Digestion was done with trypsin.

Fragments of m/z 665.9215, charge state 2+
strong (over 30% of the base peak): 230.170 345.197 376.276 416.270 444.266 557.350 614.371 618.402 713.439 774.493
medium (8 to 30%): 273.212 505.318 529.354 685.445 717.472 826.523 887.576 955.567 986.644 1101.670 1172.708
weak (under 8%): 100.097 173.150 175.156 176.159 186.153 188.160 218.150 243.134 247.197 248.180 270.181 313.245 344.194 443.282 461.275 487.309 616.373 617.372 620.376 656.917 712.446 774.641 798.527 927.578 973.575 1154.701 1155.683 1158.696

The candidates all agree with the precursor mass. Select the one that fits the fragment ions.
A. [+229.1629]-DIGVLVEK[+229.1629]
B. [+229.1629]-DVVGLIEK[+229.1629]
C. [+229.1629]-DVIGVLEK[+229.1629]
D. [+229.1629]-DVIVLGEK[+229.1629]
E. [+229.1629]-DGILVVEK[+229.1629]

Choice C ([+229.1629]-DVIGVLEK[+229.1629]). Matched b and y ions stand at 8 for A, 10 for B, 14 for C, 10 for D and 6 for E.

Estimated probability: 99%
Identified fragments:
230.170: intact tag
243.134: internal LE
270.181: internal VIG
345.197: b1
376.276: y1
416.270: a2
444.266: b2
487.309: y2-H2O
505.318: y2
529.354: a3
557.350: b3
614.371: b4
618.402: y3
656.917: prec-H2O^2+
685.445: a5
713.439: b5
717.472: y4
774.493: y5
798.527: a6
826.523: b6
887.576: y6
927.578: a7
955.567: b7
986.644: y7